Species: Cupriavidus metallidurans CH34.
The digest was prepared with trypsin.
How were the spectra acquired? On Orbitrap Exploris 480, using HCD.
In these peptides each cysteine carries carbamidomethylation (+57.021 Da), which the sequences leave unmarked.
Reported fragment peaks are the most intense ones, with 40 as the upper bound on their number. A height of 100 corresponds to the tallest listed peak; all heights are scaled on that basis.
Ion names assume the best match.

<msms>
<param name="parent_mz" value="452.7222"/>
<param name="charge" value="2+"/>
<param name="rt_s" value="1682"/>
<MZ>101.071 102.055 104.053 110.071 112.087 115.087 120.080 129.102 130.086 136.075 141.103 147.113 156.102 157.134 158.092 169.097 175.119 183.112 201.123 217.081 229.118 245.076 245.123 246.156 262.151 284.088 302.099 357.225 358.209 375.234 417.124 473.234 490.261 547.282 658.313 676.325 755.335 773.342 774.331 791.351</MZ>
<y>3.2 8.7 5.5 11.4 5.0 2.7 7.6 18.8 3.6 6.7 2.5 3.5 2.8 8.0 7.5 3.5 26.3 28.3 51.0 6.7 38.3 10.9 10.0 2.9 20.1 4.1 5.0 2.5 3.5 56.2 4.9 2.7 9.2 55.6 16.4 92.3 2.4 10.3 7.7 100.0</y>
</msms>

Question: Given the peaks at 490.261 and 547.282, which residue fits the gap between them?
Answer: gap=57.021; residue=glycine (G); residue mass=57.021

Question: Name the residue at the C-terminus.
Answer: Arginine (R)

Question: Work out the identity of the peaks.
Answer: 175.119 -> y1 +R, 262.151 -> y2 +S, 375.234 -> y3 +L, 490.261 -> y4 +D, 547.282 -> y5 +G, 676.325 -> y6 +E, 791.351 -> y7 +D, 229.118 -> b2 +LD, 158.092 -> y1-NH3, 245.123 -> y2-NH3, 357.225 -> y3-H2O, 358.209 -> y3-NH3, 473.234 -> y4-NH3, 658.313 -> y6-H2O, 773.342 -> y7-H2O, 774.331 -> y7-NH3, 201.123 -> a2, 217.081 -> int DE-CO, 245.076 -> int DE, 284.088 -> int DEG-H2O, 302.099 -> int DEG, 417.124 -> int DEGD, 102.055 -> immonium E, 112.087 -> immonium R-NH3

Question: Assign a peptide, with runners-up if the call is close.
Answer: LDEGDLSR
Posterior probability: 99%

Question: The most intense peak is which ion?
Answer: m/z 791.351 is identified as y7, representing the last 7 residues (DEGDLSR), charge 1+.

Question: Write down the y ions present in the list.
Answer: y1, y2, y3, y4, y5, y6 and y7.

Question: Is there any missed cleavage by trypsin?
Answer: There are none.

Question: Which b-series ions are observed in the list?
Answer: b2.